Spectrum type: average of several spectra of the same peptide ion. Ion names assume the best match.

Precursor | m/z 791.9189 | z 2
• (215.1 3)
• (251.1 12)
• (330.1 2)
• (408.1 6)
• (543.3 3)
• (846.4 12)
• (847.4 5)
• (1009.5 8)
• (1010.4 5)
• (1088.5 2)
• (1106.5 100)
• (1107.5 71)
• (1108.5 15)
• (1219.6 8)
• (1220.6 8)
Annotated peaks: 251.1 (b2) | 846.4 (y6) | 847.4 (y6 isotope) | 1009.5 (y7) | 1010.4 (y7 isotope) | 1088.5 (y8-H2O) | 1106.5 (y8) | 1107.5 (y8 isotope) | 1219.6 (y9)
Proposed peptides:
1. YSLLPYFYTLFR, probability 90%
PTMs: none
Monoisotopic mass: 1581.8232 Da
Share of listed intensity explained: 86%

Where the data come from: The origin of the sample is Zea mays. Precursors were fragmented using HCD. Low-resolution MS/MS; allow 0.5 m/z on fragment masses.